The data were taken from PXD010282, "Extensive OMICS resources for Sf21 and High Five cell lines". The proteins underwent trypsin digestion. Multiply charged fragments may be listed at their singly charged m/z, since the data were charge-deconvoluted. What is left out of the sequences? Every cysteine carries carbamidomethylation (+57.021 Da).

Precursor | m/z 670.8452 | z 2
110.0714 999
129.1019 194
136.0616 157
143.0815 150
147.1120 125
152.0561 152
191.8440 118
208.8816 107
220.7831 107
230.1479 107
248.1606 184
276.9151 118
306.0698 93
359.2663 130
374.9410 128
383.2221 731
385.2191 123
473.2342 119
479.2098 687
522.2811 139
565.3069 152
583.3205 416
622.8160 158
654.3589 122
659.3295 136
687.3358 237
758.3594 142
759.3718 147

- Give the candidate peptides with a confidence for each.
  1. AAAQAHHAPTHTK: high

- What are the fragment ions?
  110.0714 [imm(H)], 583.3205 [y5], 687.3358 [b7], 129.1019 [y1-H2O], 248.1606 [y2], 565.3069 [y5-H2O], 143.0815 [b2], 147.1120 [y1], 385.2191 [y3], 654.3589 [y6], 230.1479 [y2-H2O]

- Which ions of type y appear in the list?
  y1, y2, y3, y5 and y6.

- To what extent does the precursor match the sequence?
  Compared with the calculated m/z (670.8445), the error amounts to +1.0 ppm.

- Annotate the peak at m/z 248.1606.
  The identity of the m/z 248.1606 peak is y2: the last 2 residues (TK), charge 1+.

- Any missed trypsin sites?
  None were missed.